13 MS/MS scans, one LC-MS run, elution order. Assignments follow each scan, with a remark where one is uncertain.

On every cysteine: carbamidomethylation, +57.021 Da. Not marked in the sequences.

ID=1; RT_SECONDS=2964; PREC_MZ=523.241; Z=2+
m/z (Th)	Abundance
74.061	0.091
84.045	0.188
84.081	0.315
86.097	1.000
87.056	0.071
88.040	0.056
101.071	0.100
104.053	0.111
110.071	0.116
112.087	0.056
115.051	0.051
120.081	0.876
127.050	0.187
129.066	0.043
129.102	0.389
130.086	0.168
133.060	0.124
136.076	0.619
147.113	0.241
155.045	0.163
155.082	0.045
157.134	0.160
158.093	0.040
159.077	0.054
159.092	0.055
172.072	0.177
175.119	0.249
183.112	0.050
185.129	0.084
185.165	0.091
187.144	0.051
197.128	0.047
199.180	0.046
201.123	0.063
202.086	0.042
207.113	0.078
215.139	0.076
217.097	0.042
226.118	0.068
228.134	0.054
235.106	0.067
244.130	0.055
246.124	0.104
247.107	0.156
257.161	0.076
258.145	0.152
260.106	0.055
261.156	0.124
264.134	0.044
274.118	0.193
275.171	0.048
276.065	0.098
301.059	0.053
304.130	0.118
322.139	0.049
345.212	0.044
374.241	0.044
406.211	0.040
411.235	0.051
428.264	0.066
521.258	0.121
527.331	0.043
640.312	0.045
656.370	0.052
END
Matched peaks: 120.081 (immonium F), 129.102 (y1-H2O), 84.081 (immonium K-NH3), 147.113 (y1), 84.045 (immonium Q-NH3), 172.072 (b2), 130.086 (y1-NH3), 155.045 (b2-NH3), 258.145 (y2-NH3), 304.130 (FSS-H2O internal), 104.053 (immonium M), 101.071 (immonium Q), 257.161 (y2-H2O), 87.056 (immonium N), 322.139 (FSS internal), 275.171 (y2), 640.312 (y5), 406.211 (y3)
Possible sequences:
#1 GNFSSFMQK (firm)

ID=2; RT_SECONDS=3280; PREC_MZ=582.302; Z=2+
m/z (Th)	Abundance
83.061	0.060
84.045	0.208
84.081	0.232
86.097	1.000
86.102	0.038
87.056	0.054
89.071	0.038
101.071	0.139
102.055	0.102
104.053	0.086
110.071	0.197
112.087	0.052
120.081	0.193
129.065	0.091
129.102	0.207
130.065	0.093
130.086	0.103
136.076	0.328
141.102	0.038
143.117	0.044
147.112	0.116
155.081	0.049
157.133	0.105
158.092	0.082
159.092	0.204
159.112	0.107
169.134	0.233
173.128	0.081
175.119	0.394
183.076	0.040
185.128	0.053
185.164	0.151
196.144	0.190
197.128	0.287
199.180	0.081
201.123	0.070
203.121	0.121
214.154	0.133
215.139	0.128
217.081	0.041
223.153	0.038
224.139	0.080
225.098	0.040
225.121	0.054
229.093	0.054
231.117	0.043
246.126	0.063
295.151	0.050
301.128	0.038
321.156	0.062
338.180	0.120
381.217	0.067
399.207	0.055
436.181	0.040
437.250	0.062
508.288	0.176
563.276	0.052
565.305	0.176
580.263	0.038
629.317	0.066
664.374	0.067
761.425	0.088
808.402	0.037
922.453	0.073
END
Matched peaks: 86.097 (immonium L/I), 175.119 (y1), 136.076 (immonium Y), 84.045 (immonium Q-NH3), 159.092 (immonium W), 508.288 (y4), 101.071 (a1), 214.154 (a2), 338.180 (y2), 158.092 (y1-NH3), 224.139 (b2-H2O), 922.453 (y7), 321.156 (y2-NH3), 437.250 (y3), 87.056 (immonium N), 225.121 (b2-NH3), 112.087 (immonium R-NH3), 808.402 (y6)
Possible sequences:
#1 QLNNWAVYR (firm)

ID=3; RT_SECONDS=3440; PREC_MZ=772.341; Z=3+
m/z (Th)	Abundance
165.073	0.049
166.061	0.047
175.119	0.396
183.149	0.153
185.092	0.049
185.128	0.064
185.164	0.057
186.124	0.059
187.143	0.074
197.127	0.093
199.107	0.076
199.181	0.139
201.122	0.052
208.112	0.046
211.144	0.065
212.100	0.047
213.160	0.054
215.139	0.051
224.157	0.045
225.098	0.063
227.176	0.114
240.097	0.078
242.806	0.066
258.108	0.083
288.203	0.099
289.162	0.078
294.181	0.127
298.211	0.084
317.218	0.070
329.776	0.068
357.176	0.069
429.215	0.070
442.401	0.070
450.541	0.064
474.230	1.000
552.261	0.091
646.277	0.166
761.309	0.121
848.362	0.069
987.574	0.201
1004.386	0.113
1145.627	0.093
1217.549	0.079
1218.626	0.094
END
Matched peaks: 474.230 (y4), 175.119 (y1), 646.277 (y6), 183.149 (PL-CO internal), 294.181 (b3-H2O), 761.309 (y7), 1004.386 (y9), 197.127 (b2-H2O), 199.107 (TP internal), 187.143 (a2), 211.144 (PL internal), 215.139 (b2), 185.092 (PS internal)
Possible sequences:
#1 LTPLPEDNSMNVDQDGDPSDR (good)

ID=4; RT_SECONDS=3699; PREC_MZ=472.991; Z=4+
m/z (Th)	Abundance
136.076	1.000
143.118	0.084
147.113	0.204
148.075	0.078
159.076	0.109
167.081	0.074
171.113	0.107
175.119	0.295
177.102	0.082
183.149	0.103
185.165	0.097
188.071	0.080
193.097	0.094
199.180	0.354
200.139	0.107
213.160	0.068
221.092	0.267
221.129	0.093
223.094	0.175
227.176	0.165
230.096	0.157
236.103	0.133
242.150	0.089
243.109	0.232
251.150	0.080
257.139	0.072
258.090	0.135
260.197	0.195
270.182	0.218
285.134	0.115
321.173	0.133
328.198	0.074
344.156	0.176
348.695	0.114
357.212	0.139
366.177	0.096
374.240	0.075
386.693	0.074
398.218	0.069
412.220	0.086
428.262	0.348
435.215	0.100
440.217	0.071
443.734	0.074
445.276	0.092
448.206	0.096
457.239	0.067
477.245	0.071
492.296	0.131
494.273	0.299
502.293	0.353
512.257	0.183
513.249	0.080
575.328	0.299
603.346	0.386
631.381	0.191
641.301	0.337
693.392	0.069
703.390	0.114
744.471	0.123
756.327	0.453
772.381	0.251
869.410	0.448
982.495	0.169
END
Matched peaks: 603.346 (y6), 502.293 (y5), 494.273 (b4), 772.381 (b6), 243.109 (GAN internal), 147.113 (y1), 260.197 (y2), 344.156 (TGAN internal), 357.212 (b3), 321.173 (b5^2+), 435.215 (b7^2+), 366.177 (DIH internal), 445.276 (y4), 513.249 (DIHF internal), 374.240 (y3), 386.693 (b6^2+), 477.245 (b4-NH3), 398.218 (IHF internal)
Possible sequences:
#1 KDIHFMPCSGLTGANLK (fair)
#2 KDIHFMPCSGLTGANIK (speculative)
Looks chimeric with: YGVIILDEAHER (3+, m/z 472.25): 175.119 (y1), 221.092 (b2), 512.257 (y4), 641.301 (y5), 756.327 (y6), 869.410 (y7), 982.495 (y8)

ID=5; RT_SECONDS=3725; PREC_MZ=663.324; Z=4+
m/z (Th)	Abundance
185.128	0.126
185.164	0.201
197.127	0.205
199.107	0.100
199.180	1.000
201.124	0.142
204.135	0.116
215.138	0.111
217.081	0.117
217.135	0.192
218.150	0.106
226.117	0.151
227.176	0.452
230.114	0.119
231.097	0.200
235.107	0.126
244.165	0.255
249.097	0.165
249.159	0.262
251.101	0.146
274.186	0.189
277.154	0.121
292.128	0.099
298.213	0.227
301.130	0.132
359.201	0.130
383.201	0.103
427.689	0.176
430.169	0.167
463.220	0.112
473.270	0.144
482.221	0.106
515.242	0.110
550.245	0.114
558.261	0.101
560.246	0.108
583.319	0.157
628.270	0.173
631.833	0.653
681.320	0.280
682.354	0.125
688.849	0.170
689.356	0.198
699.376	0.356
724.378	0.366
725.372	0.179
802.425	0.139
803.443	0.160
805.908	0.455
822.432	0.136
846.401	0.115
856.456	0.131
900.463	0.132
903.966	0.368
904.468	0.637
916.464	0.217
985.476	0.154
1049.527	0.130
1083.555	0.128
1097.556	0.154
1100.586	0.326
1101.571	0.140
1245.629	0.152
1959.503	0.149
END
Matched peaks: 631.833 (y10^2+), 904.468 (y15^2+ isotope), 805.908 (y13^2+), 903.966 (y15^2+), 724.378 (y12^2+), 699.376 (y6), 689.356 (y11^2+ isotope), 628.270 (PTEYH internal), 688.849 (y11^2+), 430.169 (EYH internal), 1245.629 (y10-NH3), 682.354 (y6-NH3), 383.201 (y3-NH3)
Possible sequences:
#1 SPTEYHEPVYANPFYRPTTPQR (good)
Looks chimeric with: IIAINSELTQPK (2+, m/z 663.89): 227.176 (b2), 244.165 (y2), 298.213 (b3), 473.270 (y4), 802.425 (y7), 1100.586 (y10)

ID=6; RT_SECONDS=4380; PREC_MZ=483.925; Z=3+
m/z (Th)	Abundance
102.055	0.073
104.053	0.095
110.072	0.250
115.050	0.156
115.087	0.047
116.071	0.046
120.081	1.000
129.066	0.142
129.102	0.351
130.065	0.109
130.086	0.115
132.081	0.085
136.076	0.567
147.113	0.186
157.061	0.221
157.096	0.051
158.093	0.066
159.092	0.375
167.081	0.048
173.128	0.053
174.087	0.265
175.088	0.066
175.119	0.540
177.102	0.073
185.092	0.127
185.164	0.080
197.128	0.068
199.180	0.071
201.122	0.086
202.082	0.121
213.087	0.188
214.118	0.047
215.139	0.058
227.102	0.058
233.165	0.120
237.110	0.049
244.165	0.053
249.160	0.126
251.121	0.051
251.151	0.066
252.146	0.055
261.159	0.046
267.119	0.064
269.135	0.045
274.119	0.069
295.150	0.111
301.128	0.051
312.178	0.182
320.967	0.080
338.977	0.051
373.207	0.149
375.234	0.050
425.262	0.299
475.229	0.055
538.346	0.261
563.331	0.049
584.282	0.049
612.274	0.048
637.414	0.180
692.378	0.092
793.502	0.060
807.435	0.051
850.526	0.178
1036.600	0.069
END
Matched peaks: 175.119 (y1), 159.092 (immonium W), 425.262 (y3), 174.087 (a2), 538.346 (y4), 110.072 (immonium H), 312.178 (y2), 637.414 (y5), 850.526 (y8), 202.082 (b2), 295.150 (y2-NH3), 1036.600 (y9), 158.093 (y1-NH3), 793.502 (y7), 301.128 (WGG internal), 612.274 (PDWGGV internal), 214.118 (GGV internal)
Possible sequences:
#1 NSPDWGGVVILHR (firm)

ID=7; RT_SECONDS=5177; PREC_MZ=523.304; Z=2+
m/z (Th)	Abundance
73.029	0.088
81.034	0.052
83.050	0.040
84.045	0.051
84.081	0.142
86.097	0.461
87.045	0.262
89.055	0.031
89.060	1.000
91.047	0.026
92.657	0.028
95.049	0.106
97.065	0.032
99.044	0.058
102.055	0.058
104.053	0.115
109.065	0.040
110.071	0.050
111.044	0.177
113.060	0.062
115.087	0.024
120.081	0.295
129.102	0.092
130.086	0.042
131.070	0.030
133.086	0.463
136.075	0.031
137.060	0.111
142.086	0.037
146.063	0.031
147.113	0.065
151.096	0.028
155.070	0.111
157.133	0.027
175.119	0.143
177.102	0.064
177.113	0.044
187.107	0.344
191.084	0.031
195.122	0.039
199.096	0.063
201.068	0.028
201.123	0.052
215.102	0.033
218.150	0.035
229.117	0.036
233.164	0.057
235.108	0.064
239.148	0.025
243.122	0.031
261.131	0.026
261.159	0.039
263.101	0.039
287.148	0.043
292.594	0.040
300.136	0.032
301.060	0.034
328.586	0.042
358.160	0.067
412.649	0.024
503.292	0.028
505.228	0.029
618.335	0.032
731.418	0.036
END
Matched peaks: 187.107 (b2), 84.081 (immonium K-NH3), 129.102 (y1-H2O), 147.113 (y1), 102.055 (immonium E), 201.123 (y2-NH3), 84.045 (immonium E-H2O), 130.086 (y1-NH3), 218.150 (y2), 503.292 (y4)
Possible sequences:
#1 SVKVEREAK (good)

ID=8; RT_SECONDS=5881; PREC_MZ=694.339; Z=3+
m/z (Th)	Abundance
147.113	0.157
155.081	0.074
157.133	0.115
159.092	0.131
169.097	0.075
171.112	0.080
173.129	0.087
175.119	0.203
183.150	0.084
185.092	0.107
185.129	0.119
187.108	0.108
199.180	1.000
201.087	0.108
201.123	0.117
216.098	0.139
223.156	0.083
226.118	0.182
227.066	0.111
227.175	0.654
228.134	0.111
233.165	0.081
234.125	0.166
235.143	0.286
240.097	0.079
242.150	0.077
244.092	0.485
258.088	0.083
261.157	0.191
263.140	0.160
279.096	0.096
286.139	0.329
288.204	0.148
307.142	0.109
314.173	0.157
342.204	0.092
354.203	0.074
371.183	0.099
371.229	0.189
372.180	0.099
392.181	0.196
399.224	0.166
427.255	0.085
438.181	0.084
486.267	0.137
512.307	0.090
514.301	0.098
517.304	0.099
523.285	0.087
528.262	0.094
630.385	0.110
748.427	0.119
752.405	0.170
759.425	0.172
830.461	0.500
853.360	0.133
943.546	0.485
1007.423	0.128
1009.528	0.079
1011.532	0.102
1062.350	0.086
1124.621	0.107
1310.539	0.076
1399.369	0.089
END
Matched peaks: 286.139 (b3), 371.229 (a4), 399.224 (b4), 147.113 (y1), 853.360 (y7), 1007.423 (y9), 307.142 (y2), 512.307 (b5), 438.181 (y3), 171.112 (b2)
Possible sequences:
#1 LGDLLISQFSGPSAEQMCK (good)

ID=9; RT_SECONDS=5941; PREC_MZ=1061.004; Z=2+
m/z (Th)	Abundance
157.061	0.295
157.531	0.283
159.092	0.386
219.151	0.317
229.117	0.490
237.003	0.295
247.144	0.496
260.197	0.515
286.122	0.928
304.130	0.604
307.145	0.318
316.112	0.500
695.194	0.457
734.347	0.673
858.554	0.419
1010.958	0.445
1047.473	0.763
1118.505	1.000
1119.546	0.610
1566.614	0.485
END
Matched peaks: 1118.505 (y11), 1047.473 (y10), 229.117 (b2)
Possible sequences:
#1 DLQAYAGRQASQTESADGPR (tentative)
#2 FVVDLSDQVAPTDIEEGMR (speculative)

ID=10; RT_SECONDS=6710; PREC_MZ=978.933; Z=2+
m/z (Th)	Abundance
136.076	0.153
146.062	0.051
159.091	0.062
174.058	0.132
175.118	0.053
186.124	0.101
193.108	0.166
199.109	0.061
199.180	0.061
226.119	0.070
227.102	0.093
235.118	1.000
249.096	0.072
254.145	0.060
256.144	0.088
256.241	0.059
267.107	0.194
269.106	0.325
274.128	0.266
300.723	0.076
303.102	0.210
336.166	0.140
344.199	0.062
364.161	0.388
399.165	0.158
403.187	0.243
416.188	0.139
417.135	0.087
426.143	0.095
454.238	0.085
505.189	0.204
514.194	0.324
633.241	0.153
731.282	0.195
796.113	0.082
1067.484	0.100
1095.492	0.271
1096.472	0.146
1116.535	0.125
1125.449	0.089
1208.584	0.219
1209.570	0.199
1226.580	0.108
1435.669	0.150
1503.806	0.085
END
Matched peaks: 235.118 (b2), 364.161 (PEH internal), 514.194 (PWDD internal), 1095.492 (b9-H2O), 403.187 (b3-H2O), 1208.584 (b10-H2O), 505.189 (y4), 731.282 (y6), 399.165 (PWD internal), 136.076 (immonium Y), 633.241 (b5-H2O), 1226.580 (b10), 159.091 (immonium W)
Possible sequences:
#1 HPWDDISYVLPEHMSM (tentative)

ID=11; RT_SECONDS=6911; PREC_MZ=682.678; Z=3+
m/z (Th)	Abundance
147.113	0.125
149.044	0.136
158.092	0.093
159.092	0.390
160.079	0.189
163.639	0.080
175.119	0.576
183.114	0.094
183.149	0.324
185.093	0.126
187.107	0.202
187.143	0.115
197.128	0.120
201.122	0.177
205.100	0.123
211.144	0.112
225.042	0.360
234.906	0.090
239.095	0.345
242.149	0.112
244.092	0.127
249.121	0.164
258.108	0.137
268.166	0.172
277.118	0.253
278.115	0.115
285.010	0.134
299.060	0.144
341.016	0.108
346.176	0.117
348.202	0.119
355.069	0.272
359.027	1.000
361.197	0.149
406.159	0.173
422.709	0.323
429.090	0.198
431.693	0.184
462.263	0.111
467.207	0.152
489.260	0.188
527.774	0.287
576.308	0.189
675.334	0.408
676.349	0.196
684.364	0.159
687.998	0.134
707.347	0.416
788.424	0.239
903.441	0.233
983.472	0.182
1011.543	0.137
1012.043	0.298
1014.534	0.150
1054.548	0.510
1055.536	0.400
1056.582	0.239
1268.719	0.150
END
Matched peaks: 175.119 (y1), 1054.548 (y9), 707.347 (y6), 422.709 (y7^2+), 527.774 (y9^2+), 576.308 (y5), 242.149 (b3), 158.092 (y1-NH3)
Possible sequences:
#1 GAIFEEMLTPLHMSQSVR (good)

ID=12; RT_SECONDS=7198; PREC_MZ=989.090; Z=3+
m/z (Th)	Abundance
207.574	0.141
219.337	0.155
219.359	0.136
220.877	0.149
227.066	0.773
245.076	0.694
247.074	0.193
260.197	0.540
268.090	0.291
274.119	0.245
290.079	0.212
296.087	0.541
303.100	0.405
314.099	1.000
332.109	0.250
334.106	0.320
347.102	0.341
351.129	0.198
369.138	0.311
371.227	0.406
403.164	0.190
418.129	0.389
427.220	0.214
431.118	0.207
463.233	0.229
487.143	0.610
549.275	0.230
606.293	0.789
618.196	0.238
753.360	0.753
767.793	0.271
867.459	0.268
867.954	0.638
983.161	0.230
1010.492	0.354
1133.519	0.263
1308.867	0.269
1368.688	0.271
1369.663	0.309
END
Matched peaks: 314.099 (EDS-H2O internal), 606.293 (y5), 753.360 (y6), 867.954 (y14^2+), 260.197 (y2), 371.227 (y3-H2O), 303.100 (b2), 418.129 (b3), 347.102 (GCE internal), 334.106 (DSM internal), 332.109 (EDS internal), 618.196 (b5-H2O), 549.275 (y4), 403.164 (CEL internal)
Possible sequences:
#1 [Acetyl]-MEDSMDM[Oxidation]DMSPLRPQNYLFGCELK (tentative)
#2 [Acetyl]-MEDSMDMDM[Oxidation]SPLRPQNYLFGCELK (tentative)
#3 [Acetyl]-MEDSM[Oxidation]DMDMSPLRPQNYLFGCELK (speculative)

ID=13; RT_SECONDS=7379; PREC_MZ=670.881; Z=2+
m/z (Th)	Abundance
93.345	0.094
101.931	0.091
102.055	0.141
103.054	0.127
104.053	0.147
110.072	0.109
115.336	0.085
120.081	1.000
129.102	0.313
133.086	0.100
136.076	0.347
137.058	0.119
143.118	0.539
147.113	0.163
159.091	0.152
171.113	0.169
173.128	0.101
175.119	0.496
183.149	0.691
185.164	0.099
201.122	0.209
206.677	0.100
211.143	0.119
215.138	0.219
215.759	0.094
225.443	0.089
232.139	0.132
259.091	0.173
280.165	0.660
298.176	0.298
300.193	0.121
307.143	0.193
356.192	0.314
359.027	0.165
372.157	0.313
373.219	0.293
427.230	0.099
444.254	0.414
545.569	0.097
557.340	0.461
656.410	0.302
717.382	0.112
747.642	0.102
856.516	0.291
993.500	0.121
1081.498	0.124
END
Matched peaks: 280.165 (PIS-H2O internal), 175.119 (y1), 557.340 (y5), 444.254 (y4), 136.076 (immonium Y), 356.192 (y3-NH3), 372.157 (b3), 656.410 (y6), 298.176 (PIS internal), 373.219 (y3), 856.516 (y8), 300.193 (SLV internal), 427.230 (y4-NH3)
Possible sequences:
#1 [Gln->pyro-Glu]-QYPISLVLAPTR (firm)

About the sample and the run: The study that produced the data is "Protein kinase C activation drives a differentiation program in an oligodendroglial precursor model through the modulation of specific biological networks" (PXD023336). Taxonomy: Homo sapiens. The sample: strain: MO3.13 oligodendroglial cell line; material: cells; treatment: untreated control; medium: DMEM high glucose with 10% FBS. Protease: trypsin. For these measurements the instrument was Q Exactive and fragmentation was done by HCD.